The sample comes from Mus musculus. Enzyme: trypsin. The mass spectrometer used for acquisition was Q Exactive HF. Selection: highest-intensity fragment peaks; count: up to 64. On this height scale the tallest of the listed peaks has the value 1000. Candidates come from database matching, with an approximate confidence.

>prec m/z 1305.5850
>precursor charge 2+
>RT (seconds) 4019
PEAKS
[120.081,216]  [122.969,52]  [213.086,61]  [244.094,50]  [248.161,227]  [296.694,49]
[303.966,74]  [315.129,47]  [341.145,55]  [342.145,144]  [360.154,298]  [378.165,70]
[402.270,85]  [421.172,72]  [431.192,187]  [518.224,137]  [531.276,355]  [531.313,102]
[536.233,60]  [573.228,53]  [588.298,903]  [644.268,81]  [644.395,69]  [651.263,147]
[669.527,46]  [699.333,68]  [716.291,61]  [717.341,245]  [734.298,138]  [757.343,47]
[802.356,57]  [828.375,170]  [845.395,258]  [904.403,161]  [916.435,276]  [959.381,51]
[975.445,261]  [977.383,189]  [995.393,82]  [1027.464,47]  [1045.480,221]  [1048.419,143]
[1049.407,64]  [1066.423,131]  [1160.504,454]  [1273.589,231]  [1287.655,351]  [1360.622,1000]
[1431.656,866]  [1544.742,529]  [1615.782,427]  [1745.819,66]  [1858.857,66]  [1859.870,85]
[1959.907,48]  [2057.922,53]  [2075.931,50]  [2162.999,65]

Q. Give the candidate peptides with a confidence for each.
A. ETFASDTNEALASLDEAQEGPGETK [0.99]

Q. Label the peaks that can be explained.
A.
248.161  y2
531.276  y5
588.298  y6
717.341  y7
845.395  y8
916.435  y9
1045.480  y10
1160.504  y11
1273.589  y12
1360.622  y13
1431.656  y14
1544.742  y15
1615.782  y16
1858.857  y18
1959.907  y19
378.165  b3
536.233  b5
651.263  b6
995.393  b9
1066.423  b10
699.333  y7-H2O
828.375  y8-NH3
1027.464  y10-H2O
2057.922  y20-NH3
213.086  b2-H2O
360.154  b3-H2O
431.192  b4-H2O
518.224  b5-H2O
734.298  b7-H2O
977.383  b9-H2O
1048.419  b10-H2O
1049.407  b10-NH3
244.094  internal NE
315.129  internal NEA
341.145  internal EGPG
421.172  internal FASD
120.081  imm(F)
1859.870  y18 isotope

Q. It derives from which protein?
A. Phosphorylated adapter RNA export protein (Phax, Q9JJT9), residues 343 to 367.